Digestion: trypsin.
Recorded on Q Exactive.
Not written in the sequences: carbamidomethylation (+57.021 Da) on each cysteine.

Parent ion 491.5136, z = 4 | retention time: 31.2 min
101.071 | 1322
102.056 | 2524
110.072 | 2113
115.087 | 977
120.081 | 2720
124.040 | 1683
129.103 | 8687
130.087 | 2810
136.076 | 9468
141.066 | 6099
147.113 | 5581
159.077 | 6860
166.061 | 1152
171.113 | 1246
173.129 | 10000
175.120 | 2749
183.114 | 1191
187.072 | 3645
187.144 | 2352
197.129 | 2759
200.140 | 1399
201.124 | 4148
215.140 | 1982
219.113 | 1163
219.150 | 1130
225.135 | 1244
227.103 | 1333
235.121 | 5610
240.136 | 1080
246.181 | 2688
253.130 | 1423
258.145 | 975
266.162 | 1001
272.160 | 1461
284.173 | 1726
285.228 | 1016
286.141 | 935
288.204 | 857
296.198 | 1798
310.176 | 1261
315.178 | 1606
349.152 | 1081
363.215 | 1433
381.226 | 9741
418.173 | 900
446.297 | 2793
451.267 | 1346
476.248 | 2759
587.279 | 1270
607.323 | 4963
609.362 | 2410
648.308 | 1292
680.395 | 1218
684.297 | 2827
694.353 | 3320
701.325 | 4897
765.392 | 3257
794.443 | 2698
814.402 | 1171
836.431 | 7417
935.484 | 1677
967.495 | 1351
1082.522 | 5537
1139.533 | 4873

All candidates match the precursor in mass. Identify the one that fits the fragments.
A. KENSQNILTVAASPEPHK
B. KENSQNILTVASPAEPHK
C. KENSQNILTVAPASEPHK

KENSQNILTVAASPEPHK, listed as A.

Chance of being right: 99%
Marked peaks: 147.113 y1, 284.173 y2, 381.226 y3, 607.323 y5, 694.353 y6, 765.392 y7, 836.431 y8, 935.484 y9, 258.145 b2, 587.279 b5, 701.325 b6, 814.402 b7, 129.103 y1-H2O, 130.087 y1-NH3, 266.162 y2-H2O, 363.215 y3-H2O, 240.136 b2-H2O, 684.297 b6-NH3, 272.160 int TVA, 101.071 immonium Q, 102.056 immonium E, 110.072 immonium H
Another precursor seems to contribute: GENAYSIVK, 2+, precursor 490.76. Ions: 187.072 b2, 246.181 y2, 446.297 y4, 609.362 y5, 680.395 y6, 794.443 y7